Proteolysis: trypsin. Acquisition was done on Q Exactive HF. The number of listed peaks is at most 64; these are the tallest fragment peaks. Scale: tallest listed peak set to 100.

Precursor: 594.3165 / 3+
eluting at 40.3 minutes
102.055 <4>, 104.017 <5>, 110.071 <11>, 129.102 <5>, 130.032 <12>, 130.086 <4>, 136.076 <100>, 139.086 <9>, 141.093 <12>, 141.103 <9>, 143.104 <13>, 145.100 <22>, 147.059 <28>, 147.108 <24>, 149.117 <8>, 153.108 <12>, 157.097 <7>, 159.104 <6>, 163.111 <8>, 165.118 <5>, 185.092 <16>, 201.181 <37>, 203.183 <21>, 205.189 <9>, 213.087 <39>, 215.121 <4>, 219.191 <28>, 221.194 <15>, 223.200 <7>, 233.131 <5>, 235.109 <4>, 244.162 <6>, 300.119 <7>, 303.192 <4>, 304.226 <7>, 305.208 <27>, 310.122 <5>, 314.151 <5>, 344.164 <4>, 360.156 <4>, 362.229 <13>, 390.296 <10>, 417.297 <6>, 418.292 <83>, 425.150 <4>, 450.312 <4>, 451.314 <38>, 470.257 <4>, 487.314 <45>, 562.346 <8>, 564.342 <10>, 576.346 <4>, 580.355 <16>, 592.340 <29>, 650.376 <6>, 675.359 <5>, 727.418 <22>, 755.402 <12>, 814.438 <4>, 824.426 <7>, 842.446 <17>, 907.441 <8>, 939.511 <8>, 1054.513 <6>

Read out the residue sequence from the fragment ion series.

At charge 3+, a precursor m/z of 594.3165 gives a neutral mass of 1779.928 Da.

We read the y series from the C-terminus, starting from water plus a proton (19.018):
y1 451.314: +432.296 = K(+304.21)
y2 580.355: +129.041 = E
y3 727.418: +147.063 = F
y5 939.511: +212.093 = a gap, perhaps D + P
End of the y ladder to MH+: 841.42 = an open gap

Here is the b series, read from the N-terminus and starting from a proton (1.007):
b1 418.292: +417.285 = L/I with the terminal +304.21
b ion 592.340: +174.048 = possibly S + S
b ion 755.402: +163.062 = Y
b ion 842.446: +87.044 = S
b ion 1054.513: +212.067 = a gap, perhaps D + P
MH+ - H2O - last b ion: 708.41 = an open gap

Partial sequence: [+304.2054]-L<174.048>YS<212.067>FEK[+304.2054]. Leu and Ile weigh the same, so both are written L.

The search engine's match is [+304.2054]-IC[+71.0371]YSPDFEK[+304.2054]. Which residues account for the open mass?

The gap of 174.048 is C[+71.0371], calculated 174.046.
The gap of 212.067 is PD, calculated 212.080.
Total: 1779.933 Da calculated, 1779.928 Da from the precursor.

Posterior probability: 0.90
Peak labels:
  136.076 imm Y
  418.292 b1
  451.314 y1
  592.340 b2
  727.418 y3
  842.446 b4
  580.355 y2
  755.402 b3
  564.342 a2
  390.296 a1
  939.511 y5
  562.346 y2-H2O
  824.426 b4-H2O
  300.119 int(SPD)
  1054.513 b6
  814.438 a4
  425.150 int(C[+71.0371]YS)
  102.055 imm E
  470.257 y5^2+
  360.156 int(PDF)